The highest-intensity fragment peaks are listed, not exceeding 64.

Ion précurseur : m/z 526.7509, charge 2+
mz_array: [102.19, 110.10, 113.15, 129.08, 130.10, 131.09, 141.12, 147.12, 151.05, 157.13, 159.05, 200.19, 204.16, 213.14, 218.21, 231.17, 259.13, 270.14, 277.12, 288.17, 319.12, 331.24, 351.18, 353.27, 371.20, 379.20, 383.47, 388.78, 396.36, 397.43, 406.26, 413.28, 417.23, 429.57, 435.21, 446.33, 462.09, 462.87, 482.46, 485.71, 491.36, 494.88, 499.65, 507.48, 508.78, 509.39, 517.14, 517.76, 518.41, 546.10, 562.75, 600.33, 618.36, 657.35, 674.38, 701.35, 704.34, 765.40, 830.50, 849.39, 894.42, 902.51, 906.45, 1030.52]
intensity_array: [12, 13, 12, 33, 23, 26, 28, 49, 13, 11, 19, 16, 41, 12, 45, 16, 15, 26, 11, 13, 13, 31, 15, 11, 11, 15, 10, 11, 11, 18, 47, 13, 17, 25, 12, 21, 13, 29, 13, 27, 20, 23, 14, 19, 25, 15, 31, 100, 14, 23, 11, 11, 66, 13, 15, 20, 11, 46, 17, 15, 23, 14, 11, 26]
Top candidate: GTEM[Oxidation]TADIAK (confidence 0.99)
PTMs: oxidation on M4; Elemental formula: C42H73N11O18S; Mass error: +1.6 ppm; Explained intensity: 45%; Order taken from the database: G1-T2
Identified fragments: 129.08 -> y1-H2O, 131.09 -> a2, 141.12 -> b2-H2O, 147.12 -> y1, 159.05 -> b2, 200.19 -> y2-H2O, 218.21 -> y2, 259.13 -> y5++, 270.14 -> b3-H2O, 288.17 -> b3, 331.24 -> y3, 417.23 -> b4-H2O, 435.21 -> b4, 446.33 -> y4, 517.76 -> precursor-H2O++, 600.33 -> y6-H2O, 618.36 -> y6, 704.34 -> b7-H2O, 765.40 -> y7, 894.42 -> y8, 906.45 -> b9

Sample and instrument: The sample analysed here came from Salmonella phage SPN3US. Sample details: material: cells; medium: M9CA medium with glucose. Proteins were proteolysed with trypsin. Instrument | Orbitrap Fusion Lumos. Fragment m/z values are accurate only to about 0.5.